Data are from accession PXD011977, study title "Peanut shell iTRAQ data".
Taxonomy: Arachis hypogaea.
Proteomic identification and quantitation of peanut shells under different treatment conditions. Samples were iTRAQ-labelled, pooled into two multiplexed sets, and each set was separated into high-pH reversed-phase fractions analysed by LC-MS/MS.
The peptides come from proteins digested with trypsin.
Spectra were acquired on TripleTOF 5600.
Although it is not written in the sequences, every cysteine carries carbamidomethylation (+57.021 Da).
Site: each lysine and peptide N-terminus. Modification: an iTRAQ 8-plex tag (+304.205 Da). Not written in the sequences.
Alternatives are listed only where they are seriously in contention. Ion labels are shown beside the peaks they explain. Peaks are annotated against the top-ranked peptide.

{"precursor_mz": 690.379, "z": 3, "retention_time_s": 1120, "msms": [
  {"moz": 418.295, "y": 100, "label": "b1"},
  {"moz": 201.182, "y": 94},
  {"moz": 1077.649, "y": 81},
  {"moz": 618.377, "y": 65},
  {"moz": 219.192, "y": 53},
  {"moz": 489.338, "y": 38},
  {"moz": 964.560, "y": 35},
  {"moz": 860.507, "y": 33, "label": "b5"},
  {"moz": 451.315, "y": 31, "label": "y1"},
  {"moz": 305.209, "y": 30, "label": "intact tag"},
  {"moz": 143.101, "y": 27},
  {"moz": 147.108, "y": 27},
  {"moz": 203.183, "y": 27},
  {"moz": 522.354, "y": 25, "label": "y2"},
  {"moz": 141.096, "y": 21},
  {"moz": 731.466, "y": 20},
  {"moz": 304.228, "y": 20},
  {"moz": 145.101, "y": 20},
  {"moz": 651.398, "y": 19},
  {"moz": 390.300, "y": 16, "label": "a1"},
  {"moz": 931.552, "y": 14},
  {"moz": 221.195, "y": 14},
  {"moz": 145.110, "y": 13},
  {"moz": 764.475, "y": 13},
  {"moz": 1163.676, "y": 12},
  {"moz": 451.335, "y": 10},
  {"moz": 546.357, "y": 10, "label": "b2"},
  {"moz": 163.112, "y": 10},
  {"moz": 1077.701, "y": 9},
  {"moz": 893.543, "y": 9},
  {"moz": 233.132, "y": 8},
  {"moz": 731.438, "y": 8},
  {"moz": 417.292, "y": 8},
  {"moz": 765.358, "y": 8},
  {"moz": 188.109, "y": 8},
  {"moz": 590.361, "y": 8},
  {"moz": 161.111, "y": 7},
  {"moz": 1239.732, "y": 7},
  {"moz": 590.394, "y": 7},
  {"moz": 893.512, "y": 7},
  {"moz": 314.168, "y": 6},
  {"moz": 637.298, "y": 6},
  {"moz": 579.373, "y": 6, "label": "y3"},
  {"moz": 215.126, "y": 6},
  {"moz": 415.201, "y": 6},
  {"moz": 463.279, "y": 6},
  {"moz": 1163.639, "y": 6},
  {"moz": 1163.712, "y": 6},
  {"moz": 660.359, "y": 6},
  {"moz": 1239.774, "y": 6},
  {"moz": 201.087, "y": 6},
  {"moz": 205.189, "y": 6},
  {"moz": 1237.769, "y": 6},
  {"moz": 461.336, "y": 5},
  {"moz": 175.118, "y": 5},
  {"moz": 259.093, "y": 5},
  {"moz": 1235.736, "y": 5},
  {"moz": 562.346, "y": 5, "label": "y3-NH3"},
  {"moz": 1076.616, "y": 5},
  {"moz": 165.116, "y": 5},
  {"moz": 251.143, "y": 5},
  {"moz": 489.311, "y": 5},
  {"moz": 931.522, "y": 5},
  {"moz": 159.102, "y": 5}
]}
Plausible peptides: {"LQLNSTDLGDEGAK": "highly likely"}
Explained intensity: 23%; Precursor neutral mass: 2068.115 Da; Stretches of unproven order: L3-S5, T6-E11